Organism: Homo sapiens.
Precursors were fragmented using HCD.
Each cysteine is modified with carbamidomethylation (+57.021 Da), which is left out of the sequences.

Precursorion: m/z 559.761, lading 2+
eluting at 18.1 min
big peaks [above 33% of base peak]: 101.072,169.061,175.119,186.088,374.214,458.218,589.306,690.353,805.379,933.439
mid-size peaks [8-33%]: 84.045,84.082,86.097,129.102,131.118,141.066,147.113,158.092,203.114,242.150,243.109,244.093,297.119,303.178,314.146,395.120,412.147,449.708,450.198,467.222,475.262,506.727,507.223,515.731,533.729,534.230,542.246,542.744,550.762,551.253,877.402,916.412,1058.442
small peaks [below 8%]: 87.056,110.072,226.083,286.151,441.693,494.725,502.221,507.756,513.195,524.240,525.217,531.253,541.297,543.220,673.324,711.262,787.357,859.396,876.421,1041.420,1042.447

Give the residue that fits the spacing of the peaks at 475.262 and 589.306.
Taking the difference yields 114.044, in agreement with asparagine (N), residue mass 114.043.

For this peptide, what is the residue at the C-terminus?
R, arginine.

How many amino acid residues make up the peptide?
Number of residues: 10.

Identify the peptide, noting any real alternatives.
ANQDTNTAQR - highly likely, 90%

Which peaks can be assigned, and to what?
175.119 -> y1, 303.178 -> y2, 374.214 -> y3, 475.262 -> y4, 589.306 -> y5, 690.353 -> y6, 805.379 -> y7, 933.439 -> y8, 467.222 -> y8 2+, 524.240 -> y9 2+, 186.088 -> b2, 314.146 -> b3, 673.324 -> y6-NH3, 916.412 -> y8-NH3, 458.218 -> y8-H2O 2+, 515.731 -> y9-NH3 2+, 169.061 -> b2-NH3, 297.119 -> b3-NH3, 412.147 -> b4-NH3, 513.195 -> b5-NH3, 158.092 -> a2, 286.151 -> a3, 550.762 -> precursor-H2O 2+, 551.253 -> precursor-NH3 2+, 243.109 -> NQ internal, 244.093 -> QD internal, 84.045 -> Q-NH3 immonium, 87.056 -> N immonium, 101.072 -> Q immonium

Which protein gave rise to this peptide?
Ras GTPase-activating-like protein IQGAP3 (IQGAP3, Q86VI3), residues 599 to 608.